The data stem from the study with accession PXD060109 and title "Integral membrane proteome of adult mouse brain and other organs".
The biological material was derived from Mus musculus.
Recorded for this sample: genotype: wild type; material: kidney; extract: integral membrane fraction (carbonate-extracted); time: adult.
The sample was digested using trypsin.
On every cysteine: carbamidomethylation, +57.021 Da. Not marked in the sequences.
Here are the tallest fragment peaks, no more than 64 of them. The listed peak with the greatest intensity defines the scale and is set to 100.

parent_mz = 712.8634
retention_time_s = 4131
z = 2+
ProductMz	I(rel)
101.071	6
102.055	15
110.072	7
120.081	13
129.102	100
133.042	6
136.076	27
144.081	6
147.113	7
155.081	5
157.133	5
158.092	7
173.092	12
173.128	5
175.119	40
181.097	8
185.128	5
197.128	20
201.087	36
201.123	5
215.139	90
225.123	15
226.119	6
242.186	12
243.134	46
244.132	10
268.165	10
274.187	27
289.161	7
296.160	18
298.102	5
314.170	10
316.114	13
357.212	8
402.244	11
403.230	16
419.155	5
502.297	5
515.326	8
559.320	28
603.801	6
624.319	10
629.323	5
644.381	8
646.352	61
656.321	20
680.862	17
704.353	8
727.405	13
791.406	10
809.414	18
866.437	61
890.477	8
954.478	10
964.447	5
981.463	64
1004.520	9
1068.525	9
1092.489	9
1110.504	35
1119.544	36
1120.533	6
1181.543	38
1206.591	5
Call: LKDNYM[Oxidation]EILNR - confident
Modified residues: oxidation on M6
Molecular formula: C61H101N17O20S
Precursor error: -0.5 ppm
Matched intensity: 26%
Cleavages seen: 10 of 10
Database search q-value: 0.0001
Residues whose order the peaks leave open: none
Annotated peaks:
175.119: y(1) +R
289.161: y(2) +N
402.244: y(3) +L
515.326: y(4) +I
644.381: y(5) +E
791.406: y(6) +M[Oxidation]
954.478: y(7) +Y
1068.525: y(8) +N
656.321: y(10)(2+) +KD
242.186: b(2) +LK
357.212: b(3) +D
158.092: y(1)-NH3
727.405: y(6)-CH4SO
890.477: y(7)-CH4SO
1004.520: y(8)-CH4SO
624.319: y(10)-CH4SO(2+)
1119.544: b(9)-NH3
680.862: precursor-CH4SO(2+)
704.353: precursor-NH3(2+)
102.055: imm(E)
136.076: imm(Y)
Probable second peptide in the scan: ELAEDGYSGVEVR/2 at m/z 712.34, with b(2) 243.134, y(2) 274.187, b(3) 314.170, y(3) 403.230, y(4) 502.297, y(5) 559.320, y(6) 646.352, y(7) 809.414, y(8) 866.437, y(9) 981.463, y(10) 1110.504, y(11) 1181.543